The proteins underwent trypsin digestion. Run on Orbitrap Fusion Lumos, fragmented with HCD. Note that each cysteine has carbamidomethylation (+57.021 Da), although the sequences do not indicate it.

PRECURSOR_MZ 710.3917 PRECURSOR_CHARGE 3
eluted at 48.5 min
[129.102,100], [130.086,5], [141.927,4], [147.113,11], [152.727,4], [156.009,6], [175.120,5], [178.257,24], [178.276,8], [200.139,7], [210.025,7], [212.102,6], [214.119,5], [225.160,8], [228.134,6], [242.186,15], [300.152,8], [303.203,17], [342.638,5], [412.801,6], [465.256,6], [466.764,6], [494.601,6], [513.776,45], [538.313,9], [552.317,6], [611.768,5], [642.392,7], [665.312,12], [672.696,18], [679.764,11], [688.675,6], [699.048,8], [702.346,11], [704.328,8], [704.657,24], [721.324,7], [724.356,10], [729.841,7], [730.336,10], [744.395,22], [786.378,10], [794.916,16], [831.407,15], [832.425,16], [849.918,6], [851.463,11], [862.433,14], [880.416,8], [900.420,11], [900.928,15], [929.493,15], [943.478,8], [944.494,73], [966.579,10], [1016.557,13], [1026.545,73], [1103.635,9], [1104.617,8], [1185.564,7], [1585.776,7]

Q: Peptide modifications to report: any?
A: No modification to report.

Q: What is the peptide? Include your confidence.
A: LKGELTPNLHPPETIADGVK
Est. probability: 0.99

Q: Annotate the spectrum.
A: {"147.113": "y1", "303.203": "y3", "929.493": "y9", "465.256": "y9++", "1026.545": "y10", "513.776": "y10++", "744.395": "y14++", "794.916": "y15++", "851.463": "y16++", "944.494": "y18++", "672.696": "y19+++", "242.186": "b2", "642.392": "b6", "1103.635": "b10", "552.317": "b10++", "129.102": "y1-H2O", "130.086": "y1-NH3", "225.160": "b2-NH3", "200.139": "int(NL-CO)", "212.102": "int(PN)", "228.134": "int(NL)"}